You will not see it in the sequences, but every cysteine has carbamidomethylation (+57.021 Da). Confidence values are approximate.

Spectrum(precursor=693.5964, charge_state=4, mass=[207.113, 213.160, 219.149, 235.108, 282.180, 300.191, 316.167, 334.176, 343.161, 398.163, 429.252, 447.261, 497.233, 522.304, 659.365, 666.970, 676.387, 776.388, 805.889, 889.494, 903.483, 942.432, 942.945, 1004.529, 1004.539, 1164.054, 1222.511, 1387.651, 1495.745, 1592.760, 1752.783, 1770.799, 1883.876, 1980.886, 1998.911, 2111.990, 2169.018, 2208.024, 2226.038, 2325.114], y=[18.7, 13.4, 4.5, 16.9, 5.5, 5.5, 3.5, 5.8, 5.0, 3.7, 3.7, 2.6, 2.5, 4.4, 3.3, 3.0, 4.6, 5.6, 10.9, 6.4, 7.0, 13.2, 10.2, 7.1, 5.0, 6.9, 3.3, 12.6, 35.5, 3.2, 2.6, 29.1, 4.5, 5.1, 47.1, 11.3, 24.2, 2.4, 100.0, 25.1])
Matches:
  IVSFVGGIDLCDGRYDTPFHSLFR: 50%
  IVSFVGGLDLCDGRYDTPFHSLFR: 50%
Precursor neutral mass: 2770.356 Da
Explained peaks (first sequence): 207.113: internal-SF-CO, 213.160: b2, 235.108: internal-SF, 282.180: b3-H2O, 300.191: b3, 316.167: internal-VSF-H2O, 334.176: internal-VSF, 343.161: internal-GGID, 429.252: b4-H2O, 447.261: b4, 522.304: y4, 659.365: y5, 666.970: y16+++, 805.889: y13++, 903.483: y7, 1004.529: y8, 1495.745: y12, 1592.760: y13-H2O, 1752.783: y14-H2O, 1770.799: y14, 1883.876: y15, 1980.886: y16-H2O, 1998.911: y16, 2111.990: y17, 2169.018: y18, 2208.024: y19-H2O, 2226.038: y19, 2325.114: y20

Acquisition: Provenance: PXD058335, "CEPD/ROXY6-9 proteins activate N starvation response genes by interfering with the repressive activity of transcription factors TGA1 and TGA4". Sampled organism(s): Arabidopsis thaliana. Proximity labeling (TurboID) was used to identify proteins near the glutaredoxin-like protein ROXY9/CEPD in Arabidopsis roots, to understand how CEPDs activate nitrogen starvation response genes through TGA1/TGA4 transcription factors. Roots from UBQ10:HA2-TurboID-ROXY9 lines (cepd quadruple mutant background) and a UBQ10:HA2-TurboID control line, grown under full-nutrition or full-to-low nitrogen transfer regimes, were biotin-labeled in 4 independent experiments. Recorded for this sample: strain: Col-0; material: root; treatment: biotin 150 µM, 1 h; extract: streptavidin pull-down of biotinylated proteins. Peptides were produced with trypsin as the protease. Acquisition was done on Q Exactive HF. Fragments with a clear isotope pattern were recalculated as singly charged ions.